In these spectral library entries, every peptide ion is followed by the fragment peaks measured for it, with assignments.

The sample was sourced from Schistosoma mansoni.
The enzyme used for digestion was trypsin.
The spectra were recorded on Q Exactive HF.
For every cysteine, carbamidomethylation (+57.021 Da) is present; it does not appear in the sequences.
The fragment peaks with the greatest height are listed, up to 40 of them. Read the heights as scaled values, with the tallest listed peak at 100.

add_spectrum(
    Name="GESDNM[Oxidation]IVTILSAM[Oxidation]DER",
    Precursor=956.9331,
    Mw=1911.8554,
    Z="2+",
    moz=[136.076, 173.128, 175.119, 187.072, 235.107, 262.085, 304.161, 359.101, 464.142, 541.186, 551.170, 569.181, 573.260, 594.276, 615.177, 632.193, 633.182, 660.297, 699.289, 705.209, 724.292, 773.379, 818.101, 837.378, 886.461, 892.458, 899.478, 950.456, 987.510, 1051.505, 1086.575, 1101.464, 1150.573, 1199.659, 1251.626, 1263.662, 1282.694, 1346.706, 1433.699, 1571.355],
    int=[7, 9, 13, 5, 7, 7, 47, 5, 10, 6, 7, 8, 5, 5, 6, 5, 23, 25, 10, 6, 33, 41, 6, 39, 24, 18, 6, 14, 94, 94, 100, 8, 85, 36, 8, 39, 7, 8, 8, 13],
    annotation=["", "", "y(1)", "b(2)", "", "internal NM[Oxidation]", "y(2)", "", "internal SDNM[Oxidation]", "", "", "", "y(5)-CH4SO", "", "", "b(6)-H2O", "b(6)-NH3", "y(6)-CH4SO", "b(7)-CH4SO", "", "y(6)", "y(7)-CH4SO", "", "y(7)", "y(8)-CH4SO", "", "", "y(8)", "y(9)-CH4SO", "y(9)", "y(10)-CH4SO", "", "y(10)", "y(11)-CH4SO", "", "y(11)", "", "", "", ""]
)
Confidence in the match: 99%

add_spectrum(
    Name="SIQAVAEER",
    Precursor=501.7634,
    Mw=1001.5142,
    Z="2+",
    moz=[70.065, 72.081, 84.045, 84.081, 86.097, 87.055, 101.071, 110.071, 143.118, 147.112, 172.107, 173.128, 175.119, 182.092, 198.774, 200.103, 201.087, 201.123, 223.154, 251.149, 257.197, 269.124, 282.144, 287.134, 299.171, 304.161, 319.161, 329.182, 341.217, 400.219, 433.204, 504.240, 603.308, 623.351, 674.345, 752.391, 753.382, 784.394, 785.377, 802.403],
    int=[5, 26, 14, 7, 32, 5, 27, 22, 4, 5, 4, 100, 19, 4, 5, 6, 4, 17, 11, 12, 7, 5, 4, 4, 4, 29, 4, 12, 6, 6, 11, 52, 48, 6, 80, 9, 11, 18, 25, 69],
    annotation=["", "imm(V)", "imm(E-H2O)", "", "imm(L/I)", "", "imm(Q)", "", "", "", "internal QA-CO", "a(2)", "y(1)", "", "", "internal QA", "internal AE", "b(2)", "", "", "", "", "", "y(2)-NH3", "internal QAV", "y(2)", "", "b(3)", "", "b(4)", "y(3)", "y(4)", "y(5)", "", "y(6)", "", "", "y(7)-H2O", "y(7)-NH3", "y(7)"]
)
Confidence in the match: 99%

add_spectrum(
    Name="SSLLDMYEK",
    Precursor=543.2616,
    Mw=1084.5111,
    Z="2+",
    moz=[120.081, 129.065, 129.102, 130.086, 136.075, 147.076, 147.113, 173.128, 175.071, 175.119, 187.144, 198.231, 199.180, 201.123, 215.139, 247.075, 258.144, 270.144, 276.155, 288.154, 293.113, 342.201, 360.158, 410.138, 439.218, 514.372, 565.271, 570.257, 575.314, 643.411, 685.284, 690.337, 712.341, 780.471, 789.410, 798.368, 840.398, 911.452, 940.504, 1053.591],
    int=[22, 9, 10, 6, 10, 21, 11, 10, 12, 8, 40, 7, 11, 5, 7, 5, 10, 32, 12, 7, 5, 7, 8, 5, 22, 7, 16, 36, 12, 10, 77, 15, 5, 20, 9, 100, 6, 42, 21, 6],
    annotation=["", "", "y(1)-H2O", "y(1)-NH3", "imm(Y)", "a(2)", "y(1)", "internal SL-CO", "b(2)", "", "", "", "", "internal SL", "", "internal DM", "y(2)-H2O", "b(3)-H2O", "y(2)", "b(3)", "internal YE", "internal LLD", "internal LDM", "internal DMY", "y(3)", "", "", "y(4)", "", "", "y(5)", "", "", "", "", "y(6)", "", "y(7)", "", ""]
)
Confidence in the match: 99%